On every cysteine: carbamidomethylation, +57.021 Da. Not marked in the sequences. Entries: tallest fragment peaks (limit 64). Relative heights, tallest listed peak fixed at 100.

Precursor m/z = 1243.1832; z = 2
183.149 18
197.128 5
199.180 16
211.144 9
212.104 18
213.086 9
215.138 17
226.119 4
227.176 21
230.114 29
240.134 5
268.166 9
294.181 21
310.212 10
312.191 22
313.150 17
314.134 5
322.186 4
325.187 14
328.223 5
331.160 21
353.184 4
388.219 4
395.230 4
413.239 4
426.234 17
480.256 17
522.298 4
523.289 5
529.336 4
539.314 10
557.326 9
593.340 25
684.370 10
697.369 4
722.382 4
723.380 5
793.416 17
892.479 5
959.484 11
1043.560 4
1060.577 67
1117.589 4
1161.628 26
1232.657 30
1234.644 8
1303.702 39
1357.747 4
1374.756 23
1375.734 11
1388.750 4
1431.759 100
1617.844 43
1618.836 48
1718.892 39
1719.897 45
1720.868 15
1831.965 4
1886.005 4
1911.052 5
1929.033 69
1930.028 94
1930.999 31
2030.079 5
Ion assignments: internal-PI-CO (183.15), internal-LT-H2O (197.13), a2 (199.18), internal-PI (211.14), internal-TQ-H2O (212.10), internal-LT (215.14), b2 (227.18), internal-TQ (230.11), internal-PAV (268.17), internal-TPI-H2O (294.18), b3-H2O (310.21), internal-TPI (312.19), internal-TQT-H2O (313.15), y2 (322.19), b3 (328.22), internal-TQT (331.16), internal-TPIT (413.24), y4 (480.26), a5 (529.34), b5-H2O (539.31), b5 (557.33), y5 (593.34), y6 (722.38), y7 (793.42), y8 (892.48), y10-NH3 (1043.56), y10 (1060.58), y11 (1161.63), y12 (1232.66), precursor-NH3++ (1234.64), y13 (1303.70), y14 (1374.76), y15 (1431.76), y16 (1617.84), y16 13C (1618.84), y17 (1718.89), y17 13C (1719.90), y18 (1831.97), y19 (1929.03), y19 13C (1930.03), y20 (2030.08)
Ranked matches:
- LLTQTPITWGAAATPAVAELSAFR	0.99
Chemical formula: C114H181N29O33
Calculated mass: 2484.3377 Da
Precursor error: +5.7 ppm
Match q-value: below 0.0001
Protein: Leucine-rich repeat protein (LMXM_09_0530, E9AMQ4)
Measured neutral mass: 2484.352 Da

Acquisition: Derived from Leishmania mexicana MHOM/GT/2001/U1103. Proteins were subjected to digestion with trypsin. Instrument: Q Exactive; fragmentation: HCD.